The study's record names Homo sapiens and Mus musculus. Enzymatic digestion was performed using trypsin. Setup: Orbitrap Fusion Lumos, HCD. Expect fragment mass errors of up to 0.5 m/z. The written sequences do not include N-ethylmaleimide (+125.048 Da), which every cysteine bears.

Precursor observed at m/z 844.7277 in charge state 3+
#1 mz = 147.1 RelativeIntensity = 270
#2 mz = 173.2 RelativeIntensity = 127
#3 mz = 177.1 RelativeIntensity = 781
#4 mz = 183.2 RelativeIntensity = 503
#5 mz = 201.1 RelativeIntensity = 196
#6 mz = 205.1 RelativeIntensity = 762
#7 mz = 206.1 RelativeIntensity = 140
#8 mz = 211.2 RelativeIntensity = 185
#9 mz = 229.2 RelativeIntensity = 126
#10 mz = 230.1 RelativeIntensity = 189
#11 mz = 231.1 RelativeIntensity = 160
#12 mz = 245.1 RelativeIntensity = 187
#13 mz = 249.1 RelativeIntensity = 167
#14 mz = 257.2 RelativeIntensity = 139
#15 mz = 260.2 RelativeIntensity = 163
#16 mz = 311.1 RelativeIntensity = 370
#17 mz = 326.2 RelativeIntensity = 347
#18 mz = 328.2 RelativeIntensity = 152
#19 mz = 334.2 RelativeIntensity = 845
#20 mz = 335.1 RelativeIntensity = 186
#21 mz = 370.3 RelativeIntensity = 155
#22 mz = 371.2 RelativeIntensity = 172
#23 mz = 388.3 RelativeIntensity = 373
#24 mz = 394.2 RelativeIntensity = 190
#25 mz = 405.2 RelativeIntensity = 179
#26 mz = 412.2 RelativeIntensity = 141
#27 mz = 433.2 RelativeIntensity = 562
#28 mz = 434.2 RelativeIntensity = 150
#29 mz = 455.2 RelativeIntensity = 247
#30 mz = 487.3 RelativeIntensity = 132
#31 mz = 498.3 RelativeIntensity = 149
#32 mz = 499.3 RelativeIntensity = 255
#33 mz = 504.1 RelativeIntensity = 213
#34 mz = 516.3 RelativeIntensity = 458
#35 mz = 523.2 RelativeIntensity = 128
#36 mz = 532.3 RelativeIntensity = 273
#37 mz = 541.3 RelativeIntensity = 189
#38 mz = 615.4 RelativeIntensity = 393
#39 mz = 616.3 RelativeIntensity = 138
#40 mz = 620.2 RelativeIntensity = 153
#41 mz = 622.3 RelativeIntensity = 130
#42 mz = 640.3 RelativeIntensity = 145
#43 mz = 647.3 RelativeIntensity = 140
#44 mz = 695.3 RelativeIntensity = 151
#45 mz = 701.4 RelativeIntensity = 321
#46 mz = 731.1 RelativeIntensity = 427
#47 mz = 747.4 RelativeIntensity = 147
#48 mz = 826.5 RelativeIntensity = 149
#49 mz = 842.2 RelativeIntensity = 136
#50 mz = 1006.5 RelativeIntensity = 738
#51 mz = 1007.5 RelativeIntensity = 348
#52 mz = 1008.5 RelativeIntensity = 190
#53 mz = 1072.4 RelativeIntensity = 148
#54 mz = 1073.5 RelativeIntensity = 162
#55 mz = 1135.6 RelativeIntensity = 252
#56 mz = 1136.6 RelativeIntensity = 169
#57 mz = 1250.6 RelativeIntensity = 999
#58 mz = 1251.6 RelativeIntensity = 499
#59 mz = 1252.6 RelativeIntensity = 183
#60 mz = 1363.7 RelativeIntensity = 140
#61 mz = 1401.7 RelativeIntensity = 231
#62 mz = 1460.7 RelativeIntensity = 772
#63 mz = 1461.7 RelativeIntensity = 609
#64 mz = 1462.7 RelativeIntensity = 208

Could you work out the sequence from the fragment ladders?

The neutral mass calculated from the precursor m/z 844.7277 and charge 3+ is 2531.161 Da.

Reading from the C-terminal end, the y series starts at water plus a proton (19.018):
y1 147.1: +128.1 = K/Q
y2 260.2: +113.1 = L/I
y3 388.3: +128.1 = K/Q
y4 516.3: +128.0 = K/Q
y5 615.4: +99.1 = V
y7 1006.5: +391.1 = a gap that fits C(+125.05) + Y (order open)
y8 1135.6: +129.1 = E
y9 1250.6: +115.0 = D
y10 1363.7: +113.1 = L/I
y11 1460.7: +97.0 = P
MH+ exceeds the last y ion by 1071.5, corresponding to a gap, left open

Starting from a proton (1.007), the b series reads from the N-terminus:
b2 205.1: +204.1 = a gap that fits F + G, or G + M(+15.99) (order open)
b3 334.2: +129.1 = E
b4 433.2: +99.0 = V
b5 532.3: +99.1 = V
b6 695.3: +163.0 = Y
b ion 1072.4: +377.1 = a gap, left open

That gives {204.1}EVVY{377.1}PLDE{391.1}V(K/Q)(K/Q)L(K/Q); these steps do not settle the rest. Each L may be isoleucine.

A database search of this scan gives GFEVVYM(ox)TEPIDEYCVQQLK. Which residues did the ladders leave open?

The gap of 204.1 is GF, calculated 204.090.
The gap of 377.1 is M(ox)TE, calculated 377.126.
The gap of 391.1 is YC(nem), calculated 391.120.
The peptide's calculated mass is 2531.160 Da.

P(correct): 0.98
Explained peaks:
147.1,y1
177.1,a2
205.1,b2
260.2,y2
334.2,b3
370.3,y3-18
371.2,y3-17
388.3,y3
405.2,a4
433.2,b4
434.2,b4 isotope
498.3,y4-18
499.3,y4-17
516.3,y4
532.3,b5
615.4,y5
616.3,y5 isotope
695.3,b6
731.1,y11^2
1006.5,y7
1007.5,y7 isotope
1072.4,b9
1135.6,y8
1136.6,y8 isotope
1250.6,y9
1251.6,y9 isotope
1363.7,y10
1460.7,y11
1461.7,y11 isotope